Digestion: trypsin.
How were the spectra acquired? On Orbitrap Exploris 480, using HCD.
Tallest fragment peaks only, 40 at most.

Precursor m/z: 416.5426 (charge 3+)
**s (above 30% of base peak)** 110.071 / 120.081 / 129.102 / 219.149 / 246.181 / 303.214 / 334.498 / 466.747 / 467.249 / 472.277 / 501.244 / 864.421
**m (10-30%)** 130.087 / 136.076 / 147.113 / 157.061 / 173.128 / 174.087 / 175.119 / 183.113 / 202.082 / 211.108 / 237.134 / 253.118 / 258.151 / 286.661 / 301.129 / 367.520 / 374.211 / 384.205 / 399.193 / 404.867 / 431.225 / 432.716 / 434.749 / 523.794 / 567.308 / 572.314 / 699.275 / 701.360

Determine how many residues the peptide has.
It has 10 residues.

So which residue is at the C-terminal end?
Arginine, symbol R.

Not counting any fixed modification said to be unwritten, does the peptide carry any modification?
No reportable modification.

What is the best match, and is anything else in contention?
FVHYEGPDKR
Posterior probability: 99%

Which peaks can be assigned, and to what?
175.119: y1 | 303.214: y2 | 258.151: y4^2 | 572.314: y5 | 286.661: y5^2 | 701.360: y6 | 864.421: y7 | 432.716: y7^2 | 501.244: y8^2 | 334.498: y8^3 | 367.520: y9^3 | 384.205: b3 | 219.149: a2 | 237.134: internal-VH | 301.129: internal-HY | 110.071: H immonium | 120.081: F immonium | 136.076: Y immonium